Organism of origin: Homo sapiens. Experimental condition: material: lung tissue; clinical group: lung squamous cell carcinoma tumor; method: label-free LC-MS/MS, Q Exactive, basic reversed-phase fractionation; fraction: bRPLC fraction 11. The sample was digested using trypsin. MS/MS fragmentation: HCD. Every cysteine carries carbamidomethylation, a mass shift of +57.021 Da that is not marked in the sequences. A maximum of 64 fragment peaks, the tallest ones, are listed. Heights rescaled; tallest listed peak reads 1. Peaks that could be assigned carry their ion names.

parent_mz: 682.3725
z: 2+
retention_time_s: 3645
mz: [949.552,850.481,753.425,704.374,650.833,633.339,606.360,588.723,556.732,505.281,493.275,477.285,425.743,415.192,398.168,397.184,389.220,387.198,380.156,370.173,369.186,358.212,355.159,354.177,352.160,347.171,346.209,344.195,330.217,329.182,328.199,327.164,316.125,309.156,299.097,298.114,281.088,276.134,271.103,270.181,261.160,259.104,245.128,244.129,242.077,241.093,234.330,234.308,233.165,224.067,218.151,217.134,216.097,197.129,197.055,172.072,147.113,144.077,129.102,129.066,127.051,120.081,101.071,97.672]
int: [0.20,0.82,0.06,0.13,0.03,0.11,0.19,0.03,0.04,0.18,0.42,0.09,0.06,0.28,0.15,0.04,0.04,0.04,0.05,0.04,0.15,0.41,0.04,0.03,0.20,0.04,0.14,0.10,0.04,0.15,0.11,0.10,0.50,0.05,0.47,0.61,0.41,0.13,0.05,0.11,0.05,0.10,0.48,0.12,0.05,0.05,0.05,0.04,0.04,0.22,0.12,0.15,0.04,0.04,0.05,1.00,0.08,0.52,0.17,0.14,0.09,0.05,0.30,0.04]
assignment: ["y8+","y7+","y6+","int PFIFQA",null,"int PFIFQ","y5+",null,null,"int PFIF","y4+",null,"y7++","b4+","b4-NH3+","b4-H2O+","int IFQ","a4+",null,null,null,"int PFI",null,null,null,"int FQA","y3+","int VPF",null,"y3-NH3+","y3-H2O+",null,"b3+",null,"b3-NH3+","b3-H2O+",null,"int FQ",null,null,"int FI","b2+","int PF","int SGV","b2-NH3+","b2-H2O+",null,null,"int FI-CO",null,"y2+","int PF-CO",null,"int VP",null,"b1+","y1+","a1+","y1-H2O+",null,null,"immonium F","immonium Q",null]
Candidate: [+43.0058]-QSGVVPFIFQAK (99%)
Modifications: carbamylation on the N-terminus | Calculated monoisotopic mass: 1362.7296 Da | Error: +0.6 ppm | Bond coverage: 11 of 11 | Taxon: Homo sapiens | Measured neutral mass: 1362.730 Da | Stretches of unproven order: none